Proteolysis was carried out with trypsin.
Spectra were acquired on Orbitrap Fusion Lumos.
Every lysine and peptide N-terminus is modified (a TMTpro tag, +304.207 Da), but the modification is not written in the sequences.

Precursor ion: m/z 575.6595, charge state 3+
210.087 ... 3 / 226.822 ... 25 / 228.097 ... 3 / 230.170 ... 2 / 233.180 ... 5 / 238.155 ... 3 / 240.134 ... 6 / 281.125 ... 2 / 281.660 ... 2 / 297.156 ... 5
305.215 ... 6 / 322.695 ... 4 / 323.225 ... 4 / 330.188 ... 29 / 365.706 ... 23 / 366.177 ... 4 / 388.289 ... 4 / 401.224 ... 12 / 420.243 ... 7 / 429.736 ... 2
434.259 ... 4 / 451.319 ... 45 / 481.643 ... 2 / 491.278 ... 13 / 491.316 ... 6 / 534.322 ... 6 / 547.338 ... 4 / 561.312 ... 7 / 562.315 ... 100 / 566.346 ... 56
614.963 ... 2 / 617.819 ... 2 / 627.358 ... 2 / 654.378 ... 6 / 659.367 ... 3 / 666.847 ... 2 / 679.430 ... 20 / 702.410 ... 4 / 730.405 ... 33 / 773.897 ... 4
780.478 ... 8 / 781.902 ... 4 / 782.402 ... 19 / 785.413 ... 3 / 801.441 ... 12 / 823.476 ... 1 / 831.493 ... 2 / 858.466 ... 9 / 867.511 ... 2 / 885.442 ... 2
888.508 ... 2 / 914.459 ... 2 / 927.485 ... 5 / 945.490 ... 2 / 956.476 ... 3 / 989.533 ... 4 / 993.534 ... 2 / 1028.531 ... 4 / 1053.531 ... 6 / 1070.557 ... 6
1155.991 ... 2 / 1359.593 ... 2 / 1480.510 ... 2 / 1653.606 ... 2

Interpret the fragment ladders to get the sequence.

The precursor appears at m/z 575.6595 with charge 3+; its neutral mass is 1723.957 Da.

Stepping through the y ions from the C-terminus, beginning from water plus a proton (19.018):
y1 451.319: +432.301 = K(+304.21)
y2 566.346: +115.027 = D
y3 679.430: +113.084 = L/I
y4 780.478: +101.048 = T
y5 867.511: +87.033 = S
MH+ exceeds the last y ion by 857.45, corresponding to an unread stretch

b series, read from the N-terminus, starting from a proton (1.007):
b1 420.243: +419.236 = D with the terminal +304.21
b2 491.278: +71.035 = A
b3 562.315: +71.037 = A
b4 659.367: +97.052 = P
b5 730.405: +71.038 = A
b6 801.441: +71.036 = A
b7 858.466: +57.025 = G
b8 945.490: +87.024 = S

DAAPAAGSTLDK matches; calculated mass 1723.960 Da. The steps do not tell L from I, so the letters chosen there are not shown by the ladders.

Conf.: confident, 99%
Peak annotations:
- y(1), 451.319
- y(2), 566.346
- y(3), 679.430
- y(4), 780.478
- y(5), 867.511
- y(5) 2+, 434.259
- b(1), 420.243
- b(2), 491.278
- b(3), 562.315
- b(4), 659.367
- b(5), 730.405
- b(6), 801.441
- b(7), 858.466
- b(8), 945.490
- b(8)-H2O, 927.485
- b(9)-H2O, 1028.531
- a(3), 534.322
- a(5), 702.410
- int. AAP, 240.134
- int. PAAG, 297.156
- tag ion, 305.215